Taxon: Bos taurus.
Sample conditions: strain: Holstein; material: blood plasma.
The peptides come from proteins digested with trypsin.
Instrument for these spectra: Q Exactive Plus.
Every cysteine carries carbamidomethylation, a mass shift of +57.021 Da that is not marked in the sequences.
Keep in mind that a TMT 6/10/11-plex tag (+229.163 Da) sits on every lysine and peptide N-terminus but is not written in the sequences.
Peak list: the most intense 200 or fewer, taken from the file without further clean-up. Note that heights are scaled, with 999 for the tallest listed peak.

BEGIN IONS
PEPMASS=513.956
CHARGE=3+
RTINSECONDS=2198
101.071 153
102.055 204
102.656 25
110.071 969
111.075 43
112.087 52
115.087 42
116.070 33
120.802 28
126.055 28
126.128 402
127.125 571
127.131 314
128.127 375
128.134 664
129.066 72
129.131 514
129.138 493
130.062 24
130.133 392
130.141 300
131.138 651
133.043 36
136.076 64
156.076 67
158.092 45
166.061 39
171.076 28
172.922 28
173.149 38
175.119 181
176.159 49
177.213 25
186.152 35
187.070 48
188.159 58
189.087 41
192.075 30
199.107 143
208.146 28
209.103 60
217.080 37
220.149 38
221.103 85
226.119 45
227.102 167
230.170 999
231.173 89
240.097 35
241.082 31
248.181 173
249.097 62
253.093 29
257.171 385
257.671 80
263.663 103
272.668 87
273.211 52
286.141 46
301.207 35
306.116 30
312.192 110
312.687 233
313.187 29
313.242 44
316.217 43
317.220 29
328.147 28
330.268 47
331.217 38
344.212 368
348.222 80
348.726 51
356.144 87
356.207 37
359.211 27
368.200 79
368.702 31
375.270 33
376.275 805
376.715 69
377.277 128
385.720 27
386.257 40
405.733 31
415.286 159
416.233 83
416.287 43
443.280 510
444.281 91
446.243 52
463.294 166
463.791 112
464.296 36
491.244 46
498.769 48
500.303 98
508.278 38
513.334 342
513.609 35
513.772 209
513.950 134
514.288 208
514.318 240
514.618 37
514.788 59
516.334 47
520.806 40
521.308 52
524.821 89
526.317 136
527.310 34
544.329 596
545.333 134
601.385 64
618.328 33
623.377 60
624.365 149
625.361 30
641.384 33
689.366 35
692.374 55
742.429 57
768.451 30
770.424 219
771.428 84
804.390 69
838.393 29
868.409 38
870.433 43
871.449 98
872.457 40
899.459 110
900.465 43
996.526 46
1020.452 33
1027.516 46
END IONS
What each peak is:
* 101.071 = imm(Q)
* 102.055 = imm(E)
* 110.071 = imm(H)
* 111.075 = imm(H) 13C
* 126.128 = reporter
* 127.125 = reporter
* 127.131 = reporter
* 128.127 = reporter
* 128.134 = reporter
* 129.131 = reporter
* 129.138 = reporter
* 130.133 = reporter
* 130.141 = reporter
* 131.138 = reporter
* 199.107 = internal TP
* 227.102 = internal PE
* 230.170 = intact tag
* 231.173 = intact tag 13C
* 257.171 = y(2)++
* 257.671 = y(2)++ 13C
* 312.687 = y(3)-NH3++
* 313.187 = y(3)-NH3++ 13C
* 316.217 = a(1)
* 328.147 = internal TPE
* 344.212 = b(1)
* 356.144 = internal PEE
* 376.275 = y(1)
* 376.715 = y(4)-H2O++
* 377.277 = y(1) 13C
* 385.720 = y(4)++
* 415.286 = a(2)
* 416.287 = a(2) 13C
* 443.280 = b(2)
* 444.281 = b(2) 13C
* 498.769 = y(6)++
* 508.278 = p-NH3+++
* 516.334 = a(3)
* 526.317 = b(3)-H2O
* 544.329 = b(3)
* 545.333 = b(3) 13C
* 623.377 = y(3)-H2O
* 641.384 = b(4)
* 742.429 = a(5)
* 770.424 = b(5)
* 771.428 = b(5) 13C
* 899.459 = b(6)
* 900.465 = b(6) 13C
* 996.526 = y(6)
* 1027.516 = b(7)
Leading candidate: NVTPEEQHK
How sure: almost certain
PTMs: only the fixed ones | Calculated monoisotopic mass: 1538.8459 Da | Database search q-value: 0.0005